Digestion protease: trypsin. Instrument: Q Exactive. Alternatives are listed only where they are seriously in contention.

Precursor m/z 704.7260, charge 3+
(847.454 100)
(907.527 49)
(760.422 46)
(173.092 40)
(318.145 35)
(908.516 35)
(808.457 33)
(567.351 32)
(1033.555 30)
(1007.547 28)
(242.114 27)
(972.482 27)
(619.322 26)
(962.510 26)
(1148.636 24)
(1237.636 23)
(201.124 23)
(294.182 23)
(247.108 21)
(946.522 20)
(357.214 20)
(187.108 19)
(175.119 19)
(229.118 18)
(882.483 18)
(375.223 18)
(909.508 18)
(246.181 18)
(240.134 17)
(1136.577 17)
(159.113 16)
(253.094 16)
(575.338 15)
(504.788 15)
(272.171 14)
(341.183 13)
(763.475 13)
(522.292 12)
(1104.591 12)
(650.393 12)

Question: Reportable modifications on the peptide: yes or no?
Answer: None to report.

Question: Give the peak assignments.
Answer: 159.113 (internal SV-CO), 173.092 (internal TA), 187.108 (internal SV), 201.124 (internal VT), 229.118 (internal VE), 242.114 (internal PSG), 246.181 (y2), 341.183 (internal PSGV), 357.214 (y3-H2O), 375.223 (y3), 504.788 (b10 2+), 567.351 (b5), 575.338 (y5), 760.422 (y7), 808.457 (b8), 847.454 (y8), 907.527 (b9), 946.522 (y9), 1033.555 (y10), 1104.591 (y11), 1148.636 (b12-H2O)

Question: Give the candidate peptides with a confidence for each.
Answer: KPVELPSGVTASVSGQTVEVK (prob. 0.99)

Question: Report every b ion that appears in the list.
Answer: b5, b8, b9 and b10.

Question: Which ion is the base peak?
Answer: At m/z 847.454: y8, corresponding to the last 8 residues (SGQTVEVK), charge 1+.